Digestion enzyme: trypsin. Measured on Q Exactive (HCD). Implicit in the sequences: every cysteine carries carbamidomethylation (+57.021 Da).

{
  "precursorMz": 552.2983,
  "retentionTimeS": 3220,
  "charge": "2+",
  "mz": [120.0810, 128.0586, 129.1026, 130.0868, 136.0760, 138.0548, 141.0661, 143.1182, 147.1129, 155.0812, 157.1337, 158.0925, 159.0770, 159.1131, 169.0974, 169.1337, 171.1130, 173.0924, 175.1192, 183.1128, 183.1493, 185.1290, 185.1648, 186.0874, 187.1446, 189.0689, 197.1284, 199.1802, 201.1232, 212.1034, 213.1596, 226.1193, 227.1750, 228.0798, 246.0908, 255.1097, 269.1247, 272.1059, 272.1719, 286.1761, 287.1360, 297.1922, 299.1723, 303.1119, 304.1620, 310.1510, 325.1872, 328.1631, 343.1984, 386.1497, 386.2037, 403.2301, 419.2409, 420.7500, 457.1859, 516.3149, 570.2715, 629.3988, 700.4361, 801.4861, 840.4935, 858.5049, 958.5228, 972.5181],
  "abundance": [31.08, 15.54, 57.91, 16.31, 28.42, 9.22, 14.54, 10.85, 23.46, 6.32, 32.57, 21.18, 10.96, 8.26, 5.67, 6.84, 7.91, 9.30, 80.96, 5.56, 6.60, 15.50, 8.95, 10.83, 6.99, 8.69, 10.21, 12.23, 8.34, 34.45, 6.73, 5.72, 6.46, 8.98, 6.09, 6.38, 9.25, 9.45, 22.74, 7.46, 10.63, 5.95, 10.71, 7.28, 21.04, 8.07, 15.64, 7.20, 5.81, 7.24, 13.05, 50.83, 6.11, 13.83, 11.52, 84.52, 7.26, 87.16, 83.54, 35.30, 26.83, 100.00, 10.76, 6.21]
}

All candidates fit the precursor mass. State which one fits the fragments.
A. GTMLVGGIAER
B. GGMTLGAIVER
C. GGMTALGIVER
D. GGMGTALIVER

GGMGTALIVER, choice D.

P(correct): 0.99
Fragment matches: 858.5049: y8, 629.3988: y5, 516.3149: y4, 700.4361: y6, 175.1192: y1, 403.2301: y3, 801.4861: y7, 157.1337: int AL-CO, 840.4935: y8-H2O, 158.0925: y1-NH3, 304.1620: y2, 185.1290: int AL, 141.0661: int GT-H2O, 420.7500: y8-H2O^2+, 386.2037: y3-NH3, 199.1802: int LI-CO, 457.1859: b6-H2O, 159.0770: int GT, 287.1360: y2-NH3, 173.0924: int TA, 228.0798: b3-H2O, 185.1648: int IV-CO, 189.0689: int GM, 286.1761: int TAL, 303.1119: b4, 570.2715: b7-H2O, 386.1497: b5-H2O, 213.1596: int IV, 227.1750: int LI, 155.0812: int TA-H2O, 972.5181: y9-NH3, 246.0908: b3, 343.1984: int GTAL